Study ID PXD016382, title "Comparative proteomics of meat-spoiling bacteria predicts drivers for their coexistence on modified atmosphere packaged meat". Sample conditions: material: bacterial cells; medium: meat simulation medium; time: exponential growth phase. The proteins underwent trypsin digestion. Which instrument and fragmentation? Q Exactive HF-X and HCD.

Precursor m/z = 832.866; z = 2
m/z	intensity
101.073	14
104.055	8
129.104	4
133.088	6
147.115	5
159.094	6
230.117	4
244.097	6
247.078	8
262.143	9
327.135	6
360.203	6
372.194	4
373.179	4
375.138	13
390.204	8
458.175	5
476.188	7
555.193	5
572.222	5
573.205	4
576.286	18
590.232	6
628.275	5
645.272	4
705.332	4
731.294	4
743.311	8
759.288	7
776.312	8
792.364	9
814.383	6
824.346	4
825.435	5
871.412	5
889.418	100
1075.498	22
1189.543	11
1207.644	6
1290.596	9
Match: MDQTNWPSEWQDK
Estimated probability: 99%
Molecular formula: C72H101N19O25S
Share of listed intensity explained: 86%
Bonds covered: 11 of 12
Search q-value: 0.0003
Taxon: Brochothrix thermosphacta
Neutral mass: 1663.717 Da
Annotation: 101.073 is immonium Q, 104.055 is immonium M, 129.104 is y_1-H2O, 147.115 is y_1, 159.094 is immonium W, 230.117 is int QT, 244.097 is int DQ, 247.078 is b_2, 262.143 is y_2, 372.194 is y_3-H2O, 373.179 is y_3-NH3, 375.138 is b_3, 390.204 is y_3, 458.175 is b_4-H2O, 476.188 is b_4, 572.222 is b_5-H2O, 573.205 is b_5-NH3, 576.286 is y_4, 590.232 is b_5, 705.332 is y_5, 743.311 is int PSEWQD, 759.288 is b_6-NH3, 776.312 is b_6, 792.364 is y_6, 824.346 is parent-NH3(2+), 871.412 is y_7-H2O, 889.418 is y_7, 1075.498 is y_8, 1189.543 is y_9, 1290.596 is y_10